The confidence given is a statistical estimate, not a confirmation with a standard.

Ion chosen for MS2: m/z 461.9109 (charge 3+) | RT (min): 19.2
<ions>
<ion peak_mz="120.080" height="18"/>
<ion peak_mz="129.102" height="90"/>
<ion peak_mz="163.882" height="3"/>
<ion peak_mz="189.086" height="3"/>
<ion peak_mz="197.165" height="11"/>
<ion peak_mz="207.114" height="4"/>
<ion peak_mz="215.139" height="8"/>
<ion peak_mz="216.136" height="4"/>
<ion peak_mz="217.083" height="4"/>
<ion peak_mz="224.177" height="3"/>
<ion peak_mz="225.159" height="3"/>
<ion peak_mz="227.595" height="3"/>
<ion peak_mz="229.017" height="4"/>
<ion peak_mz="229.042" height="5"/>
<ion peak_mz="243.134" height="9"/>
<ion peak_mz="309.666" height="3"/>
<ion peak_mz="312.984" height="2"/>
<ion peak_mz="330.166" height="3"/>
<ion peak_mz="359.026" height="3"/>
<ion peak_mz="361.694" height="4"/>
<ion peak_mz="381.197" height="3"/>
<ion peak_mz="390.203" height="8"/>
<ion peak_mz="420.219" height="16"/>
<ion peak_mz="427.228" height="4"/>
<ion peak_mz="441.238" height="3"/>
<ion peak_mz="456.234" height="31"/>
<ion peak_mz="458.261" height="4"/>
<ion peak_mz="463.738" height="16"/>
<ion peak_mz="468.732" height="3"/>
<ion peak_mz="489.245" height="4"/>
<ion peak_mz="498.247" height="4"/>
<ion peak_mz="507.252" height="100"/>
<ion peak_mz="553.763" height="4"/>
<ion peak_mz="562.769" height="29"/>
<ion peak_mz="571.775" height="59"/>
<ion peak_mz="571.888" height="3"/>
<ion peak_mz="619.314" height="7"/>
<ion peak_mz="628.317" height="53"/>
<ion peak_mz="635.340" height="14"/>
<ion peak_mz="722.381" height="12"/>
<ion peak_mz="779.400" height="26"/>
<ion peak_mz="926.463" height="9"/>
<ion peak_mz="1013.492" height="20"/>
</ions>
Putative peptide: KIESFGSKSGRTS, probability 0.99
PTMs: none
Molecular formula: C58H98N18O21
Calculated monoisotopic mass: 1382.7154 Da
Error: -3.3 ppm
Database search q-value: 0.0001
Measured neutral mass: 1382.711 Da
Residues whose order the peaks leave open: G10-S13
Peak assignments:
- 420.219: y(4)
- 507.252: y(5)
- 635.340: y(6)
- 722.381: y(7)
- 361.694: y(7)++
- 779.400: y(8)
- 390.203: y(8)++
- 926.463: y(9)
- 463.738: y(9)++
- 1013.492: y(10)
- 571.775: y(11)++
- 628.317: y(12)++
- 458.261: b(4)
- 189.086: y(2)-H2O
- 489.245: y(5)-H2O
- 309.666: y(6)-NH3++
- 381.197: y(8)-H2O++
- 498.247: y(10)-H2O++
- 562.769: y(11)-H2O++
- 619.314: y(12)-H2O++
- 224.177: b(2)-H2O
- 225.159: b(2)-NH3
- 441.238: b(4)-NH3
- 456.234: prec-NH3+++
- 215.139: IE-CO internal
- 216.136: SK internal
- 217.083: ES internal
- 243.134: IE internal
- 330.166: IES internal
- 120.080: imm F

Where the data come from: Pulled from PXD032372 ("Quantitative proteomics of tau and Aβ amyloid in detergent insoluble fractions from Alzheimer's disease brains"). The sample was taken from Homo sapiens. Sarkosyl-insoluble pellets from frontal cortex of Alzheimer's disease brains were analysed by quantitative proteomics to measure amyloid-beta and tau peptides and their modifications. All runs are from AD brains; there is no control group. Experimental condition: material: frontal cortex; clinical group: Alzheimer's disease. Digested with Lys-N. Spectra were recorded on Orbitrap Eclipse using HCD fragmentation.